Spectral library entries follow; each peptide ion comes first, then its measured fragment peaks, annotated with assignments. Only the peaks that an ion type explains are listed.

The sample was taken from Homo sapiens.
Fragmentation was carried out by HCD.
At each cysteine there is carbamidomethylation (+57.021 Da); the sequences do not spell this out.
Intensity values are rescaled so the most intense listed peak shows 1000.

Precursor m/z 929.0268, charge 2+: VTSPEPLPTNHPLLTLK
1. 102.0559 / 72 imm(E)
2. 110.0717 / 50 imm(H)
3. 129.1027 / 167 y1-H2O
4. 130.0867 / 71 y1-NH3
5. 147.1130 / 159 y1
6. 157.0972 / 66 internal SP-CO
7. 173.1288 / 92 a2
8. 183.1132 / 209 b2-H2O
9. 183.1495 / 242 internal PL-CO
10. 185.0921 / 160 internal SP
11. 199.1081 / 180 internal PT
12. 201.1240 / 72 b2
13. 211.1443 / 202 internal PL
14. 227.1029 / 545 internal PE
15. 260.1972 / 88 y2
16. 270.1449 / 225 b3-H2O
17. 286.1403 / 50 internal TSP
18. 296.1239 / 125 internal SPE-H2O
19. 314.1348 / 283 internal SPE
20. 324.1559 / 152 internal PEP
21. 361.2449 / 137 y3
22. 409.2452 / 64 internal PLPT
23. 437.2403 / 146 internal PEPL
24. 450.2105 / 59 internal PTNH
25. 474.3279 / 58 y4
26. 514.2505 / 80 b5
27. 558.3287 / 59 y10-H2O++
28. 567.3380 / 555 y10++
29. 623.8790 / 47 y11++
30. 660.3508 / 99 internal PLPTNH
31. 672.4067 / 445 y12++
32. 684.4666 / 346 y6
33. 724.3834 / 47 b7
34. 727.9268 / 102 y13-H2O++
35. 785.4554 / 219 y14++
36. 821.5286 / 97 y7
37. 828.9726 / 141 y15++
38. 935.5601 / 46 y8
39. 1036.6058 / 58 y9
40. 1115.6686 / 71 y10-H2O
41. 1133.6707 / 1000 y10
42. 1246.7456 / 59 y11
43. 1326.7802 / 51 y12-NH3
44. 1343.8096 / 707 y12
45. 1472.8552 / 63 y13
46. 1569.9019 / 106 y14
Estimated probability: 99%

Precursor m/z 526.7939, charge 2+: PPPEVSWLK
1. 129.1023 / 367 y1-H2O
2. 130.0863 / 365 y1-NH3
3. 147.1129 / 475 y1
4. 159.0917 / 228 imm(W)
5. 167.1180 / 190 a2
6. 195.1132 / 179 b2
7. 199.1082 / 83 internal PE-CO
8. 227.1029 / 244 internal PE
9. 242.1869 / 66 y2-H2O
10. 260.1973 / 164 y2
11. 274.1198 / 62 internal SW
12. 324.1565 / 111 internal PPE
13. 326.1719 / 220 internal PEV
14. 413.2052 / 80 internal PEVS
15. 421.2097 / 89 b4
16. 423.2242 / 187 internal PPEV
17. 429.7402 / 498 y7++
18. 446.2748 / 161 y3
19. 478.2662 / 878 y8++
20. 492.2835 / 57 a5
21. 510.2556 / 125 internal PPEVS
22. 520.2759 / 112 b5
23. 533.3114 / 217 y4
24. 599.2843 / 98 internal PEVSW
25. 607.3110 / 103 b6
26. 632.3773 / 218 y5
27. 696.3354 / 175 internal PPEVSW
28. 712.3671 / 93 internal PEVSWL
29. 761.4188 / 193 y6
30. 765.3954 / 74 a7
31. 793.3950 / 56 b7
32. 858.4720 / 1000 y7
33. 955.5251 / 412 y8
Estimated probability: 99%